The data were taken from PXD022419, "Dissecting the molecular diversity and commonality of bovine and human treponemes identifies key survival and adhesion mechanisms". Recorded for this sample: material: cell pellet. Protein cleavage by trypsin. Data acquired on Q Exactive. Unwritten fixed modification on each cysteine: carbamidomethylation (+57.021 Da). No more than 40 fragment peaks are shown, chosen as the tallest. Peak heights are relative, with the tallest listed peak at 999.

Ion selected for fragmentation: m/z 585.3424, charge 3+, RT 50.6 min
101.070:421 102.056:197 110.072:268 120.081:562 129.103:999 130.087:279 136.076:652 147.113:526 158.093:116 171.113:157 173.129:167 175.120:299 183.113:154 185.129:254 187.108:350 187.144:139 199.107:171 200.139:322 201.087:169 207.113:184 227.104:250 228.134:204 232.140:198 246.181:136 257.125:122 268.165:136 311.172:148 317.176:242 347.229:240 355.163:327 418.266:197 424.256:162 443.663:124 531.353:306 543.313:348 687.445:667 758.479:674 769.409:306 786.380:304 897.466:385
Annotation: [(101.07, "imm. Q"), (102.06, "imm. E"), (129.10, "y1-18"), (130.09, "y1-17"), (147.11, "y1"), (183.11, "b2-17"), (200.14, "b2"), (228.13, "internal VAG"), (246.18, "y2"), (347.23, "y3"), (355.16, "internal PEQ"), (418.27, "y4"), (424.26, "b4-18"), (531.35, "y5"), (543.31, "b5"), (687.45, "y7"), (758.48, "y8"), (769.41, "b7"), (897.47, "b8")]
Rank 1: AKIETPEQVAGVIATVK - 0.99
Modified residues: none; Precursor mass error: +3.9 ppm; Matched intensity: 58%; Neutral mass: 1753.005 Da